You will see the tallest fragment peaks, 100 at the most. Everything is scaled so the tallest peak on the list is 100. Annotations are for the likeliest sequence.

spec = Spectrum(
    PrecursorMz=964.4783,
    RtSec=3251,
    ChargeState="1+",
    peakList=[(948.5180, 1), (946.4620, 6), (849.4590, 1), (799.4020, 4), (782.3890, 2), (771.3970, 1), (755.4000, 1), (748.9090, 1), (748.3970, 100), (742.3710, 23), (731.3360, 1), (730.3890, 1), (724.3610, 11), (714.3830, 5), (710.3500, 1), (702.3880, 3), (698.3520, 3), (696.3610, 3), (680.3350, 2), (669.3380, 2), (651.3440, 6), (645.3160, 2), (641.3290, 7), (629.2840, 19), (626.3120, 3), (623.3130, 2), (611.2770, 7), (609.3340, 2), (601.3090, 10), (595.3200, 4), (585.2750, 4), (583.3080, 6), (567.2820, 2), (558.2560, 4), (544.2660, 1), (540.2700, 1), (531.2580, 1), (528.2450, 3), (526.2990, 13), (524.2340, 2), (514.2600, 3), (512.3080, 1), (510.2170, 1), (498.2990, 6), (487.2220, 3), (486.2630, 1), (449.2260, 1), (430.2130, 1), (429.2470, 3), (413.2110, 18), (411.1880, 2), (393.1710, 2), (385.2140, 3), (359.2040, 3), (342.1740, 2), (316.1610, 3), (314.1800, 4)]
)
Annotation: 651.3440 y6; 748.3970 y7; 849.4590 y8; 411.1880 b4; 558.2560 b5; 629.2840 b6; 742.3710 b7; 799.4020 b8; 393.1710 b4-H2O; 611.2770 b6-H2O; 724.3610 b7-H2O; 714.3830 a7; 771.3970 a8; 946.4620 parent-H2O; 316.1610 PFA internal; 342.1740 PPF internal; 413.2110 PPFA internal; 429.2470 PFAL internal; 486.2630 PFALG internal; 526.2990 PPFAL internal
Top hit: DTPPFALGF
Estimated confidence: very high, 99%
Mods: none
Chemical formula: C47H65N9O13
Mass error: +0.9 ppm
Bond coverage: 8 of 8
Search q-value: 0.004
Protein's organism: Homo sapiens
Residues the ladder does not order: none

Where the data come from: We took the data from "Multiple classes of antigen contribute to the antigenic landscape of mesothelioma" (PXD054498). Sample: Homo sapiens. Experimental condition: material: pleural effusion cells; clinical group: epithelioid malignant pleural mesothelioma; extract: HLA class I peptides (W6/32 immunoprecipitation). The analysis was done without digesting the sample with a protease. Measured on Bruker Daltonics timsTOF series.